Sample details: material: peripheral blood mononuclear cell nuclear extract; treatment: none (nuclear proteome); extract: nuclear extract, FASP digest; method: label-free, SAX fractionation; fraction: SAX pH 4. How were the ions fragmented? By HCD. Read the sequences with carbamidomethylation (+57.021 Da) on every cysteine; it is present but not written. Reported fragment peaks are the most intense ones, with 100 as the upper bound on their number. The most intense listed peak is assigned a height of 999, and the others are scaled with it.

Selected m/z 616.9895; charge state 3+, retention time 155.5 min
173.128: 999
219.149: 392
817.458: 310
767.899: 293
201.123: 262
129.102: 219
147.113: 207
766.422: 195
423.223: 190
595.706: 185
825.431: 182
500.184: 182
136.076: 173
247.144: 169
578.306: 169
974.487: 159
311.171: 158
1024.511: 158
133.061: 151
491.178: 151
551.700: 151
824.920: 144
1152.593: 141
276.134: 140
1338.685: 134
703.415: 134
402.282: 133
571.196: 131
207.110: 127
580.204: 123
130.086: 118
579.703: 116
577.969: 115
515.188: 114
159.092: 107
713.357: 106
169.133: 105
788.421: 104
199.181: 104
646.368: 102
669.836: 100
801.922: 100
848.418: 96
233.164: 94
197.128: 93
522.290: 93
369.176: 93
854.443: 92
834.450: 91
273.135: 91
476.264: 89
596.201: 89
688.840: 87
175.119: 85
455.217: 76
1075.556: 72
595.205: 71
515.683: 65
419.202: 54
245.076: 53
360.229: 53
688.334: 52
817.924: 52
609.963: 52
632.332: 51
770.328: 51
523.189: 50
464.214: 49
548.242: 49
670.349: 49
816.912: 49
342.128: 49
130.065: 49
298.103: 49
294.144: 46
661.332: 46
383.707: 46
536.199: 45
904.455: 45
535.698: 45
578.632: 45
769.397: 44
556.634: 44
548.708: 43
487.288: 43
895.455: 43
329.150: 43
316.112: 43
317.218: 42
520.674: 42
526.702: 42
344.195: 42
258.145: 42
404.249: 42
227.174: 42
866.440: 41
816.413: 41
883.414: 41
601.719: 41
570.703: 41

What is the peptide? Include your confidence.
SINPVWKEEPFVFEK
Certainty: firm, 99%

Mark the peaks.
129.102 → y_1-H2O
130.086 → y_1-NH3
147.113 → y_1
159.092 → imm(W)
173.128 → a_2
201.123 → b_2
258.145 → y_2-H2O
311.171 → NPV internal
344.195 → PFV internal
383.707 → y_6 2+
423.223 → y_3
522.290 → y_4
661.332 → y_10-NH3 2+
669.836 → y_10 2+
767.899 → y_12 2+
816.413 → y_13-NH3 2+
816.912 → y_13-NH3 2+ isotope
824.920 → y_13 2+
895.455 → y_7
1152.593 → y_9

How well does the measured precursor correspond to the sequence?
Calculation gives m/z 616.9892, hence an error of +0.5 ppm.